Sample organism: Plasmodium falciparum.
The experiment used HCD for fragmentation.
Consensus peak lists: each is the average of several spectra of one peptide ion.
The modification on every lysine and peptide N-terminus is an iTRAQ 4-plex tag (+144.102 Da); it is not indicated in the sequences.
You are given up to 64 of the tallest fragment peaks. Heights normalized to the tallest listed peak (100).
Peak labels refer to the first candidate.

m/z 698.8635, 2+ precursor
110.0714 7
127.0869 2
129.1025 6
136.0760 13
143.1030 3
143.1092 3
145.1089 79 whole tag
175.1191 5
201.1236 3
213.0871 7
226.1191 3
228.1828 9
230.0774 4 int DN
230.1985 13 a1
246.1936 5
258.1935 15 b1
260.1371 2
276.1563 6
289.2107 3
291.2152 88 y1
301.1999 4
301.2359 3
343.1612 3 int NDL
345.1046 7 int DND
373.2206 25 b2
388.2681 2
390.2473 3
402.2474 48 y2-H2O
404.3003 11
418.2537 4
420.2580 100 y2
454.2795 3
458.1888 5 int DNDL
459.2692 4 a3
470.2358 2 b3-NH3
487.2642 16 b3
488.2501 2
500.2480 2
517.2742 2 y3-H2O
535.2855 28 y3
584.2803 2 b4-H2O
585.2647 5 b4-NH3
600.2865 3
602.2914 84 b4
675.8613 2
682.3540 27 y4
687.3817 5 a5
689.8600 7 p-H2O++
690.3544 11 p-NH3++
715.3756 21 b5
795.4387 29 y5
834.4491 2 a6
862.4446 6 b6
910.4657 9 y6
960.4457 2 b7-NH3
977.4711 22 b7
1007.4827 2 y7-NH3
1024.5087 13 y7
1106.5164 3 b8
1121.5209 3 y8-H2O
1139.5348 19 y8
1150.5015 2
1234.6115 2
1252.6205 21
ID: IDNDLFDEK (confidence 99%)
Mods: only the fixed ones | Calculated mass: 1395.7125 Da | Matched intensity: 83% | Cleavages seen: 8 of 8 | Residues whose order the peaks leave open: none